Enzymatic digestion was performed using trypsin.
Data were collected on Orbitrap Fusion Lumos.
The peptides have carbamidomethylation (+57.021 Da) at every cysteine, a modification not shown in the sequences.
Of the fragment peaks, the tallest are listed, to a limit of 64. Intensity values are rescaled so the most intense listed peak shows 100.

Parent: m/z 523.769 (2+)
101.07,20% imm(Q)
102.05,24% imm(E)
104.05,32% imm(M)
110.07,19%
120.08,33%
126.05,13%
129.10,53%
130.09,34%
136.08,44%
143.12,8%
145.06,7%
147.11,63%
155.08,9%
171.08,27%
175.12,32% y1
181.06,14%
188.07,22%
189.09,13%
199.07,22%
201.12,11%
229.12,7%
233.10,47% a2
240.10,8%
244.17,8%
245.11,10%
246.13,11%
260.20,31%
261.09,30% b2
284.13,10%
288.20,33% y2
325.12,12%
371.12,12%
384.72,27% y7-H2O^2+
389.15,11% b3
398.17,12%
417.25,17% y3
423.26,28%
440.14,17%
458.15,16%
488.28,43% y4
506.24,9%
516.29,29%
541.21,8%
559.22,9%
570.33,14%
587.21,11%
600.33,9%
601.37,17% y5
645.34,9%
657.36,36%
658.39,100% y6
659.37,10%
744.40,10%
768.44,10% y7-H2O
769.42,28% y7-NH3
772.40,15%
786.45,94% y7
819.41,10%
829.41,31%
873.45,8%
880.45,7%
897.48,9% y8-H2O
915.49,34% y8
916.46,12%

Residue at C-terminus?
R, arginine.

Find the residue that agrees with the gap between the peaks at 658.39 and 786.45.
Gap: 128.06 | Match: glutamine (Q) | Residue mass: 128.06

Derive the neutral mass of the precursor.
Evaluating 2 × (m/z − 1.00728) gives 1045.523 Da.

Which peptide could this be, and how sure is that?
#1 MEQGLAELR: 99%

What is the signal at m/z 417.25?
m/z 417.25 is assigned as y3, that is, the last 3 residues (ELR), charge 1+.

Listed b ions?
b2 and b3.